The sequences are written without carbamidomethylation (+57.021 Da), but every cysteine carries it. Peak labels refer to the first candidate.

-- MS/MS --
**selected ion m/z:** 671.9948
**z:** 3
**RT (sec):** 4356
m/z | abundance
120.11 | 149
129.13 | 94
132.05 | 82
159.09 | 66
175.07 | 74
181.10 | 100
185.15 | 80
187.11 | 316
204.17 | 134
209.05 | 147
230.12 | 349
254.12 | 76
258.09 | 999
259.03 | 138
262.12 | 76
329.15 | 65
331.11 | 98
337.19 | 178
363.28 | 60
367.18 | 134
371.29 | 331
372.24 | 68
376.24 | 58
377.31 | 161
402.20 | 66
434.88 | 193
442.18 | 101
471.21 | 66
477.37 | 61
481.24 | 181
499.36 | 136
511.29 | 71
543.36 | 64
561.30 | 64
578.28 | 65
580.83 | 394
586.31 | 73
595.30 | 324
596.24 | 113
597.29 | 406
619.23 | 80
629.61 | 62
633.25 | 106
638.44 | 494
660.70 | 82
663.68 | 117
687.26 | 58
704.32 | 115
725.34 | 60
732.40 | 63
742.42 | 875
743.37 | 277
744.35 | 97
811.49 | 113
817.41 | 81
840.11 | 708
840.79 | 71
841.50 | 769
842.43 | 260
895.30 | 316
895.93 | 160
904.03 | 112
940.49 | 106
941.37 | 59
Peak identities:
204.17  y2 +GK
367.18  y3 +Y
481.24  y4 +N
595.30  y5 +N
742.42  y6 +F
841.50  y7 +V
940.49  y8 +V
258.09  b2 +AW
371.29  b3 +I
442.18  b4 +A
499.36  b5 +G
586.31  b6 +S
129.13  y1-H2O
187.11  y2-NH3
725.34  y6-NH3
230.12  a2
120.11  imm F
159.09  imm W
372.24  b3 isotope
596.24  y5 isotope
743.37  y6 isotope
842.43  y7 isotope
941.37  y8 isotope
Peptide call: AWIAGSSATNDVVFNNYGK
ID confidence: 99%
Lower-ranked matches: none
Modifications: none | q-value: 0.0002 | Protein match: TonB-dependent receptor (NS258_10910, A0A147J7Z4) | Location: 202-220

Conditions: Organisms in this study: Rhizobium sp. Leaf68 and Sphingomonas sp. Leaf257. Proteins were cut into peptides with trypsin. These are HCD spectra acquired on Orbitrap Fusion. Low-resolution MS/MS; allow 0.5 m/z on fragment masses.